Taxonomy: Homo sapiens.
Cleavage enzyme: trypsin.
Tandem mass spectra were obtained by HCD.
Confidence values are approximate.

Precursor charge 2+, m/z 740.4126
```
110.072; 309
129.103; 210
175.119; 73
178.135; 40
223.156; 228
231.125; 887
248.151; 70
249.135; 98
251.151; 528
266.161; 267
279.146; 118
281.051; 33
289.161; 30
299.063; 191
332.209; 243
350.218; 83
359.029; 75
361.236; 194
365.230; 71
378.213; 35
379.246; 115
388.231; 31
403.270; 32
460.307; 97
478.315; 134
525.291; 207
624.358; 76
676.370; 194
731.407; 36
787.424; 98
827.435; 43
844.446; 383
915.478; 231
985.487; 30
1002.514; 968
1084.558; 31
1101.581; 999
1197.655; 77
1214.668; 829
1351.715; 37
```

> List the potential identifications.
KHLVSAGYVHVNR (prob. 0.99)

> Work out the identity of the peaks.
y1 = 175.12, y2 = 289.16, y3 = 388.23, y4 = 525.29, y5 = 624.36, y6 = 787.42, y7 = 844.45, y8 = 915.48, y9 = 1002.51, y10 = 1101.58, y11 = 1214.67, y12 = 1351.72, y12(2+) = 676.37, b2 = 266.16, b3 = 379.25, b4 = 478.32, y9-17 = 985.49, y10-17 = 1084.56, b2-18 = 248.15, b2-17 = 249.14, b3-18 = 361.24, b4-18 = 460.31, parent-18(2+) = 731.41, int. HL-28 = 223.16, int. HL = 251.15, int. HLV = 350.22, imm H = 110.07

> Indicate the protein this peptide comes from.
Bifunctional polynucleotide phosphatase/kinase (PNKP, Q96T60), residues 384 to 396.